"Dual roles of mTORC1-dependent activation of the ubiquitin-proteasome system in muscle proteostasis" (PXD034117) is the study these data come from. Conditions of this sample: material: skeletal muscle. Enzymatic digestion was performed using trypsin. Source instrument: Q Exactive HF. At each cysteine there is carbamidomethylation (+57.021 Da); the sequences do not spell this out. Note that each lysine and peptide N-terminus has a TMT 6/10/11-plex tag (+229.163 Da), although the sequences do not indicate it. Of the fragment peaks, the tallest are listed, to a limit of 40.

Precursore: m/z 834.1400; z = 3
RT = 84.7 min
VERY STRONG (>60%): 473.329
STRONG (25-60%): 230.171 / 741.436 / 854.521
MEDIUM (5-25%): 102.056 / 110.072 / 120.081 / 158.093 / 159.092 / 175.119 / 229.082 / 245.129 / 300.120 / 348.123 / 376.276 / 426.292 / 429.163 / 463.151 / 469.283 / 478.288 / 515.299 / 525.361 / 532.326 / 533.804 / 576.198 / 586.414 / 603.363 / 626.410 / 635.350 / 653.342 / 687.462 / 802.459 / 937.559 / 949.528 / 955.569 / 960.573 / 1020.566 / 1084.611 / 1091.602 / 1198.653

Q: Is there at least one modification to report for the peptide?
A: None to report.

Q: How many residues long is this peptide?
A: Residues: 19.

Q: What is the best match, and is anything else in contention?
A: PVVTDITENAATVSWTLPK
Chance of being right: 0.99
Alternatives: none close

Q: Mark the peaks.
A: 102.056 is immonium E, 159.092 is immonium W, 230.171 is intact tag, 376.276 is y1, 426.292 is b2, 473.329 is y2, 525.361 is b3, 586.414 is y3, 626.410 is b4, 687.462 is y4, 741.436 is b5, 854.521 is b6, 937.559 is b7-H2O, 955.569 is b7, 960.573 is y6, 1084.611 is b8, 1198.653 is b9